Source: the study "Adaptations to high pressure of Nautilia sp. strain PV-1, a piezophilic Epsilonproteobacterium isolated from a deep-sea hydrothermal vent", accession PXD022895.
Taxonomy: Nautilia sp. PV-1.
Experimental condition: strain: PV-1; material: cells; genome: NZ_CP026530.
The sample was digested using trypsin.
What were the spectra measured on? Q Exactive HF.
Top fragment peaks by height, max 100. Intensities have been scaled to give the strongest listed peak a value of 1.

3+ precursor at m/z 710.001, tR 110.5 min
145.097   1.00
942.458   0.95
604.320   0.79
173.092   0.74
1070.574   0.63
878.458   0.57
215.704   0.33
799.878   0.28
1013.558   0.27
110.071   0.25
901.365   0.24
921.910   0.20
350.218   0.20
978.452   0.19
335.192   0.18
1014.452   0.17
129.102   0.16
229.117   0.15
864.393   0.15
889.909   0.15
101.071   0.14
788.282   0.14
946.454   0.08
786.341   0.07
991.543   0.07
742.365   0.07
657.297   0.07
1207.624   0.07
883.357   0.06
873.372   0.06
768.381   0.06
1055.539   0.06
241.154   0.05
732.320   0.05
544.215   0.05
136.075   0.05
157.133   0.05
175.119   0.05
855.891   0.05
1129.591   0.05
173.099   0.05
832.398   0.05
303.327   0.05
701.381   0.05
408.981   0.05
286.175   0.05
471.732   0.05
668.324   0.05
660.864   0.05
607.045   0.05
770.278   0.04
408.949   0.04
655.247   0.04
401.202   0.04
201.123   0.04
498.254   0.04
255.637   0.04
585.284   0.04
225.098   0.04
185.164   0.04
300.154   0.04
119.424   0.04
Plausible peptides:
1) TALDEDGFSHIPIM[Oxidation]SYSTK | 0.99
Monoisotopic mass: 2126.9830 Da
Explained intensity: 59%
Backbone bonds with an ion: 11 of 18
Precursor neutral mass: 2126.981 Da
Stretches of unproven order: T1-A2, G7-H10, P12-I13, S17-K19
Annotated peaks: 145.097 is a2 | 942.458 is y8 | 173.092 is b2 | 878.458 is y8-CH4SO | 799.878 is y14++ | 110.071 is imm(H) | 921.910 is y16++ | 978.452 is y17++ | 335.192 is y3 | 129.102 is y1-H2O | 229.117 is internal LD | 864.393 is y15++ | 889.909 is y16-CH4SO++ | 946.454 is y17-CH4SO++ | 991.543 is y9-CH4SO | 742.365 is y13++ | 1055.539 is y9 | 732.320 is y6 | 136.075 is imm(Y) | 855.891 is y15-NH3++ | 832.398 is y15-CH4SO++ | 286.175 is b3 | 471.732 is y8++ | 668.324 is y6-CH4SO | 401.202 is b4 | 201.123 is internal LD-CO | 498.254 is y4 | 585.284 is y5 | 225.098 is internal SH | 300.154 is internal ALD